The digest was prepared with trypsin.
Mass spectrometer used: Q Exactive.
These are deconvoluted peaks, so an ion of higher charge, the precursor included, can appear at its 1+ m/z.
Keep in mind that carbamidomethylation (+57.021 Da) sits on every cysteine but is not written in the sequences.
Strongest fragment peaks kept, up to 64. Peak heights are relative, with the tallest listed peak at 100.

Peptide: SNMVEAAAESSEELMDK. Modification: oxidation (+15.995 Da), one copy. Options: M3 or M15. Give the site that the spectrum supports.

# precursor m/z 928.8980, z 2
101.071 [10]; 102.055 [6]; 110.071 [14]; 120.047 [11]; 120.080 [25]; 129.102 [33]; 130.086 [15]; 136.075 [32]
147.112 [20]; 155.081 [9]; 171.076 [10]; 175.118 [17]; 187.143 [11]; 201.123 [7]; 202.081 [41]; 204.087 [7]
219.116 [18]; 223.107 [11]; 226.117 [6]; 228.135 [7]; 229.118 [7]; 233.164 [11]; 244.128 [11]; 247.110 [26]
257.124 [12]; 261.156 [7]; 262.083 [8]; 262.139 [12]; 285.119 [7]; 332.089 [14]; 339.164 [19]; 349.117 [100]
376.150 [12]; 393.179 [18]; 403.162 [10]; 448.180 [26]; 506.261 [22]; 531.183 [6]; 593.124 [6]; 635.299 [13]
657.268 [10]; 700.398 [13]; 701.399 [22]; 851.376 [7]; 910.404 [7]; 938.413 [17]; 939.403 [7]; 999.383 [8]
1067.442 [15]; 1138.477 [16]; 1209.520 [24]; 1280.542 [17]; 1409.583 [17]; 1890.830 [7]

The answer is M3, corresponding to SNM(ox)VEAAAESSEELMDK. It is M3, and not M15, that fits b(3) at 349.117, b(4) at 448.180 and y(11) at 1209.520.

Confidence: confident
Explained peaks:
102.055: immonium E
129.102: y(1)-H2O
130.086: y(1)-NH3
147.112: y(1)
201.123: internal VE-CO
202.081: b(2)
219.116: internal M(ox)V-CO
229.118: internal VE
244.128: y(2)-H2O
247.110: internal M(ox)V
262.083: internal NM(ox)
262.139: y(2)
285.119: b(3)-CH4SO
332.089: b(3)-NH3
349.117: b(3)
376.150: y(3)-NH3
393.179: y(3)
448.180: b(4)
506.261: y(4)
635.299: y(5)
851.376: y(7)
938.413: y(8)
1067.442: y(9)
1138.477: y(10)
1209.520: y(11)
1280.542: y(12)
1409.583: y(13)